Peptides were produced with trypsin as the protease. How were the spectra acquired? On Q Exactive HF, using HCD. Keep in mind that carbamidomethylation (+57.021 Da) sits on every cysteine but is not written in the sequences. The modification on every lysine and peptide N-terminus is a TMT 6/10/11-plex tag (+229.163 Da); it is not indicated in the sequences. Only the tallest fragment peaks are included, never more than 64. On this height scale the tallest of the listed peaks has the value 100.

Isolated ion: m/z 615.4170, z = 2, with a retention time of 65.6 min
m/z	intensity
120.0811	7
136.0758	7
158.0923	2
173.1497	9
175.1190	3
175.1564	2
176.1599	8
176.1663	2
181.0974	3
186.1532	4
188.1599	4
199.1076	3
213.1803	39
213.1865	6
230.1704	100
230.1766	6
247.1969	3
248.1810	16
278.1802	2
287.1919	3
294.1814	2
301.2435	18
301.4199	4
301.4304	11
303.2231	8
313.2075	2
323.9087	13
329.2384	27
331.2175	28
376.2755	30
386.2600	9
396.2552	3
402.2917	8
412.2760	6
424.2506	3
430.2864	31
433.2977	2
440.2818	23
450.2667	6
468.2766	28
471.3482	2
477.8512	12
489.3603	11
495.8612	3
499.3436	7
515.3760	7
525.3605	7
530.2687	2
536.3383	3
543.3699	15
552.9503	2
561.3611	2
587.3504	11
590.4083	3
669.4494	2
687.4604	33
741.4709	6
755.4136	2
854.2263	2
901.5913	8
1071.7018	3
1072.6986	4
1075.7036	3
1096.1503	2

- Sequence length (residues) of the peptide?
  Residue count: 7.

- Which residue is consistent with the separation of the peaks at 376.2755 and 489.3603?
  Observed difference: 113.0848. Matching residue: leucine or isoleucine (L/I). Residue mass: 113.0841.

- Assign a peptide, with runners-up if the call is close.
  VTLPTIK, probability 99%

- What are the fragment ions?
  tag ion: 230.1704
a1: 301.2435
b1: 329.2384
y1: 376.2755
a2: 402.2917
b2-H2O: 412.2760
b2: 430.2864
y2-H2O: 471.3482
y2: 489.3603
a3: 515.3760
b3-H2O: 525.3605
b3: 543.3699
y3: 590.4083
y4-H2O: 669.4494
y4: 687.4604
b5: 741.4709
y6: 901.5913

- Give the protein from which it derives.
  Serine/threonine-protein kinase MARK1 (Mark1, Q8VHJ5), residues 564 to 570.